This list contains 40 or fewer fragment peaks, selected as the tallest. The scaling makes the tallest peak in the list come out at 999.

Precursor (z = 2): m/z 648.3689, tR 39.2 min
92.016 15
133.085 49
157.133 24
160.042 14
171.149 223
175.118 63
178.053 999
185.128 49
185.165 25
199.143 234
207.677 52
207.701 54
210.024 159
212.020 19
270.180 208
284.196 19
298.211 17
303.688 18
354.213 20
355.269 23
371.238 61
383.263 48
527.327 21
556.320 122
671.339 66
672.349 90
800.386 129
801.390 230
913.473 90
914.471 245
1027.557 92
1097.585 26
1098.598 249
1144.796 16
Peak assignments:
175.118	y1
371.238	y3
556.320	y5
671.339	y6
800.386	y7
913.473	y8
1097.585	y10
199.143	b2
270.180	b3
383.263	b4
354.213	y3-NH3
171.149	a2
355.269	a4
284.196	internal VAL
298.211	internal ALL
Proposed peptides:
1. VVALLEDGQPVR	99%
Mods: none
Elemental formula: C57H98N16O18
Calculated monoisotopic mass: 1294.7245 Da
From protein: Alanine--tRNA ligase (alaS, A0A9R0NV71)
Species: Amycolatopsis mediterranei
Observed mass: 1294.723 Da

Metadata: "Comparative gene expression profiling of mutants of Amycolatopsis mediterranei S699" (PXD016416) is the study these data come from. The sample originates from Amycolatopsis mediterranei S699. Experimental condition: material: cells. Enzyme: trypsin. The instrument was Q Exactive.